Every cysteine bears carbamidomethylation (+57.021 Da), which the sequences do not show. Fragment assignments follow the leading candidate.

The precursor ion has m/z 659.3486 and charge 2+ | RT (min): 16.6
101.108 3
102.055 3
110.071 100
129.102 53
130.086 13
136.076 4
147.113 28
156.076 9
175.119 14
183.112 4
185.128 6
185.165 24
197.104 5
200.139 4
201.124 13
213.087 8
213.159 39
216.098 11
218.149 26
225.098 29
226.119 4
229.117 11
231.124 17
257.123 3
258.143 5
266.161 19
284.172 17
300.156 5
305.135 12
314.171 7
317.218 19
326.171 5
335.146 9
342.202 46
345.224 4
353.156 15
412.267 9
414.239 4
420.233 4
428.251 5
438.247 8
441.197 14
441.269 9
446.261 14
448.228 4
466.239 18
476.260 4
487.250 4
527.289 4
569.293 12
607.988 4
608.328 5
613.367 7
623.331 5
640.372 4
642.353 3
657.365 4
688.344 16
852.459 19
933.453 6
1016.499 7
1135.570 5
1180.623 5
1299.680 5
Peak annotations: y1+ +K (147.113) | y2+ +H (284.172) | y3+ +K (412.267) | y4+ +D (527.289) | y5+ +I (640.372) | y7+ +PD (852.459) | y10+ +SQI (1180.623) | b2+ +HS (225.098) | b3+ +Q (353.156) | b4+ +I (466.239) | y1-H2O+ (129.102) | y1-NH3+ (130.086) | y2-H2O+ (266.161) | b3-H2O+ (335.146) | b4-H2O+ (448.228) | a2+ (197.104) | a4+ (438.247) | int IPD (326.171) | int PDID (441.197) | int PDIDK (569.293) | immonium K (101.108) | immonium H (110.071)
Candidates: {"HSQIPDIDKHK": "99%"}
Mods: none
Chemical formula: C57H92N18O18
Precursor error: -0.8 ppm
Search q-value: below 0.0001
Measured neutral mass: 1316.683 Da
Residues whose order the peaks leave open: P5-D6

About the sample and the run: Species sampled: Schistosoma mansoni. Sample details: material: male head; time: adult, 45 days after mouse infection; sex: male. Enzyme: trypsin.